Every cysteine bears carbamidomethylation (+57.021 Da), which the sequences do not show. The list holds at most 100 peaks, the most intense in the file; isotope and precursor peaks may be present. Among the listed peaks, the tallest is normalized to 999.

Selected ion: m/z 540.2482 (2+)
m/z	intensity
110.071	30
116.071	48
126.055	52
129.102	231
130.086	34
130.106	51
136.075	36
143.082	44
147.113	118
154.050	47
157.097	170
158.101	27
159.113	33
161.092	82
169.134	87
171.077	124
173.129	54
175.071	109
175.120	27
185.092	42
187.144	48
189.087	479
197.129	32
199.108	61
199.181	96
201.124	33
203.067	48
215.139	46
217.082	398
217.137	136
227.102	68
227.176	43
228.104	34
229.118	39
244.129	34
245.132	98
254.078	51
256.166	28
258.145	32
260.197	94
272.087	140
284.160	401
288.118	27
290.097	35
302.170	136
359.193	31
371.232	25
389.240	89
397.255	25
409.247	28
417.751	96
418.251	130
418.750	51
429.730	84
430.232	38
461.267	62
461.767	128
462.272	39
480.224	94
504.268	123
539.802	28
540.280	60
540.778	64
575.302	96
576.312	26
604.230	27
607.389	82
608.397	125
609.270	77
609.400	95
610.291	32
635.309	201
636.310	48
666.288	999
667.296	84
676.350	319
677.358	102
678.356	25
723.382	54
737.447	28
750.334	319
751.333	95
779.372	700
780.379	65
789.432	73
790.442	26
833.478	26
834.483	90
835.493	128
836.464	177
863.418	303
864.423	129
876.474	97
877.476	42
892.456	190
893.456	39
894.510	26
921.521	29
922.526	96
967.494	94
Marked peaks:
y1 +K: 147.113
y2 +I: 260.197
y3 +E: 389.240
y4 +N[+0.9840]: 504.268
y5 +M: 635.309
y6 +D: 750.334
y7 +I: 863.418
b2 +SE: 217.082
y1-H2O: 129.102
y1-NH3: 130.086
y3-H2O: 371.232
a2: 189.087
a3: 302.170
y1-H2O 13C: 130.106
y5 13C: 636.310
y6 13C: 751.333
y7 13C: 864.423
Proposed peptide: SEIDMN[+0.9840]EIK
ID confidence: high
Modifications: deamidation on N6
Chemical formula: C44H74N10O19S
Calculated mass: 1078.4852 Da
Error: -3.1 ppm
Share of listed intensity explained: 28%
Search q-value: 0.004
From protein: Annexin A1 (Anxa1, P10107)
Location: 304-312
Species: Mus musculus
Measured neutral mass: 1078.482 Da
Residues the ladder does not order: S1-E2

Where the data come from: The material is from Mus musculus. The sample: material: primary myoblasts; genotype: floxed control (Tnf flox); time: 2 days differentiation; extract: cytoplasmic protein fraction. Peptides were produced with trypsin as the protease. The instrument in this experiment was Orbitrap Exploris 480; ions were fragmented by HCD.